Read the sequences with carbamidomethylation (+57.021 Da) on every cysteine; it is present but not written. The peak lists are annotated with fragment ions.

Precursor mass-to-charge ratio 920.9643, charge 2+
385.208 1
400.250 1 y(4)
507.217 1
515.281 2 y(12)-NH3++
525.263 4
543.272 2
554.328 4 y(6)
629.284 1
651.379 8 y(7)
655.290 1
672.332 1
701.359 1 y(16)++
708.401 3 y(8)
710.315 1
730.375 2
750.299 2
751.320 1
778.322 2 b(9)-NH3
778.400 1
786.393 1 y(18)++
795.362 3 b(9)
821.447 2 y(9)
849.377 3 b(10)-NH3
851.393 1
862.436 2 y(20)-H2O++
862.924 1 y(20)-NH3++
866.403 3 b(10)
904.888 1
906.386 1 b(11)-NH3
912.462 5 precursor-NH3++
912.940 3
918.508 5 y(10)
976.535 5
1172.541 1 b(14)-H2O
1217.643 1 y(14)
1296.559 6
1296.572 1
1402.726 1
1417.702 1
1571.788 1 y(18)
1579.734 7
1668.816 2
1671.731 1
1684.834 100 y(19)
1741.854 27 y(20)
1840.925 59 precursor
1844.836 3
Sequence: VGP[Oxidation]P[Oxidation]GPSGNAGPP[Oxidation]GPPGPVGK
Confidence: medium

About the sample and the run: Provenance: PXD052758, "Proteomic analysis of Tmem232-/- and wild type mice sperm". Sample: Mus musculus. The sample: material: sperm from caudal epididymis; time: 8 weeks old; multiplexed genotypes: Tmem232 knockout and wild type. The enzyme used for digestion was trypsin. MS/MS acquired on timsTOF Pro. Multiply charged fragments may be listed at their singly charged m/z, since the data were charge-deconvoluted.